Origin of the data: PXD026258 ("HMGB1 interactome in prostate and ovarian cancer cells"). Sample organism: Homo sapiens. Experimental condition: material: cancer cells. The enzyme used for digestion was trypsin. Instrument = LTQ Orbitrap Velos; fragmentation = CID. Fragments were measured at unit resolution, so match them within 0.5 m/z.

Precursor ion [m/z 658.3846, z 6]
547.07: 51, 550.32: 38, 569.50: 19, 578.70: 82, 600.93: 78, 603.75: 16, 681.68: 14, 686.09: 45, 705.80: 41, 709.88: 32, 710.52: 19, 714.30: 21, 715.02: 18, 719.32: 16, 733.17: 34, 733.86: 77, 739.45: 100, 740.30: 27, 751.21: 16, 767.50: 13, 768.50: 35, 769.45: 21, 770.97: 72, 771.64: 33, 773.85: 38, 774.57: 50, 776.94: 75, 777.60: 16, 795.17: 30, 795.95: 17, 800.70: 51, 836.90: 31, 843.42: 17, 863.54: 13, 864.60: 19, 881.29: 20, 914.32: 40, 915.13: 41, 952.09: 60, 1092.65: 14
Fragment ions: 569.50 [y5], 768.50 [y7], 1092.65 [y10], 681.68 [y13(2+)], 776.94 [b21(3+)], 843.42 [b23(3+)], 914.32 [b26(3+)], 952.09 [b27(3+)], 863.54 [y8-H2O], 864.60 [y8-NH3], 773.85 [b13(2+) or y15(2+)], 800.70 [y24(3+) or b22(3+)], 881.29 [b25(3+) or y8], 769.45 [y7 M+1]
Top candidate: HLQLAIRNDEELNKLLGGVTIAQGGVLPNIQAVLLPK (0.90)
Modifications: none; Molecular formula: C177H302N50O51; Monoisotopic mass: 3944.2575 Da; Mass error: +1.6 ppm; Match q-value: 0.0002; Order taken from the database: H1-I21, A22-Q23, G25-V26, P28-I30, Q31-A32, V33-K37